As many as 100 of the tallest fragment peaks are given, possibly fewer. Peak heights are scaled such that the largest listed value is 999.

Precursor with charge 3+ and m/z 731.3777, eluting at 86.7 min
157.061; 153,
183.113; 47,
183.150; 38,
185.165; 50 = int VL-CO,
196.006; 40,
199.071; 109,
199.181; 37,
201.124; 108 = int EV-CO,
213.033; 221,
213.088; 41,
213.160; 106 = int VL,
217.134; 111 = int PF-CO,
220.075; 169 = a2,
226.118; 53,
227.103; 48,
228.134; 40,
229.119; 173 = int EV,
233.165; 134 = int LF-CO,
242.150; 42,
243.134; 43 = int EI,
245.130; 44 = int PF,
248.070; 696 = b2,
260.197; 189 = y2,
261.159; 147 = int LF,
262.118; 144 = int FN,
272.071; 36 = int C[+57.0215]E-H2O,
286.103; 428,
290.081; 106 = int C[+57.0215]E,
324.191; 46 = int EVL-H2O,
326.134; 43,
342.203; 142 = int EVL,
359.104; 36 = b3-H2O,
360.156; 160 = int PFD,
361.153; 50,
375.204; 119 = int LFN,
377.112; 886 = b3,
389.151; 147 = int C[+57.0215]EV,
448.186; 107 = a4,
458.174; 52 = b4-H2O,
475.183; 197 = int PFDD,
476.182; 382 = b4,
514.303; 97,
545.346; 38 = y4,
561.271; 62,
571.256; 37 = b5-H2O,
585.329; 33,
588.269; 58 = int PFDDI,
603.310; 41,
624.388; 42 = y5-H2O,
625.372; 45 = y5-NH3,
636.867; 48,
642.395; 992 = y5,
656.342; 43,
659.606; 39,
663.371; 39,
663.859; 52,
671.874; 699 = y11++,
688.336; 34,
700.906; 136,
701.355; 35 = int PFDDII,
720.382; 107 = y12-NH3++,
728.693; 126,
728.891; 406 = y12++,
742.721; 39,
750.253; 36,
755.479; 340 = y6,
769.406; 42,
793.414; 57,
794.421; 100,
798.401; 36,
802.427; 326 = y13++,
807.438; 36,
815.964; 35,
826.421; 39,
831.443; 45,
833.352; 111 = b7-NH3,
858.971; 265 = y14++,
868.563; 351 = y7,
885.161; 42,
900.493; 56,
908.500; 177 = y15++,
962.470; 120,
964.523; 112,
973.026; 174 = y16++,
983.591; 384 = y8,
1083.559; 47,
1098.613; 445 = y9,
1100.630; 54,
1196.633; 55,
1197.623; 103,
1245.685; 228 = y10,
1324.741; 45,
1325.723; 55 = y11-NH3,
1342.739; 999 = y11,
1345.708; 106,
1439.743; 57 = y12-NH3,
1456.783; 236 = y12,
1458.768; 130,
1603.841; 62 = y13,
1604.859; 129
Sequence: SC[+57.0215]EVLFNPFDDIIPREIK (confidence 0.99)
Modified residues: carbamidomethylation on C2; Chemical formula: C99H154N24O30S; Monoisotopic mass: 2191.0983 Da; Mass error: +5.9 ppm; Explained intensity: 76%; Protein match: Spliceosome-associated protein CWC27 homolog (CWC27, Q6UX04); Neutral mass: 2191.111 Da

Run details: Organism(s): Homo sapiens. Sample conditions: strain: U2OS; treatment: untreated; time: 0 h; extract: His10-SUMO-2 conjugate purification (denaturing). Proteins were subjected to digestion with trypsin. Note that fragmentation was by HCD.